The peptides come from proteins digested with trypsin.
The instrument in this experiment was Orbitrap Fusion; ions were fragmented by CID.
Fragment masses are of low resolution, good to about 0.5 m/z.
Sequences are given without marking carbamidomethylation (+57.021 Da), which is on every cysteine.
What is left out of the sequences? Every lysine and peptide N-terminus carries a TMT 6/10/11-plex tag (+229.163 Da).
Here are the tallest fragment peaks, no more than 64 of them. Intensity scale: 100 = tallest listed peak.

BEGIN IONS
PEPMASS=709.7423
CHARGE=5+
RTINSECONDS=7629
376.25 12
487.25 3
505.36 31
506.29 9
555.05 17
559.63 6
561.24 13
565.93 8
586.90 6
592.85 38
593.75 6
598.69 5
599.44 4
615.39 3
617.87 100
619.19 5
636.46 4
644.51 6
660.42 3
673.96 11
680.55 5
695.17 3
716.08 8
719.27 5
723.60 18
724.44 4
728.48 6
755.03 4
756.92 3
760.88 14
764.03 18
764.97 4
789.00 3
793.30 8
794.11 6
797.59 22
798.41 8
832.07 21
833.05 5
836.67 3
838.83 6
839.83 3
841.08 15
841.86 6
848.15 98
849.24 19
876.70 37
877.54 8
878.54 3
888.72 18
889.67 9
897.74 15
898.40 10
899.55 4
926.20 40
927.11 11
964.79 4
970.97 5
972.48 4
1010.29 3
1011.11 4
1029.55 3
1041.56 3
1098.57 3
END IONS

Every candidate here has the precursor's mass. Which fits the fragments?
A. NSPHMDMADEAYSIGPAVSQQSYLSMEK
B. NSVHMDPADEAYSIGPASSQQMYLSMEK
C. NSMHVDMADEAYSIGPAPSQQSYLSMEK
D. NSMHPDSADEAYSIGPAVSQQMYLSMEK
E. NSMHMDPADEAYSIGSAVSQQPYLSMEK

Candidate C: NSMHVDMADEAYSIGPAPSQQSYLSMEK. Ion matches (b and y): 9 for A, 9 for B, 17 for C, 8 for D and 8 for E.

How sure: high, 99%
Peak assignments: 848.15 y13++, 926.20 b15++, 876.70 y14++, 505.36 y2+, 797.59 b12++, 764.03 y11++, 723.60 y4+, 841.08 b13++, 897.74 b14++, 376.25 y1+, 506.29 y2+ 13C, 724.44 y4+ 13C, 636.46 y3+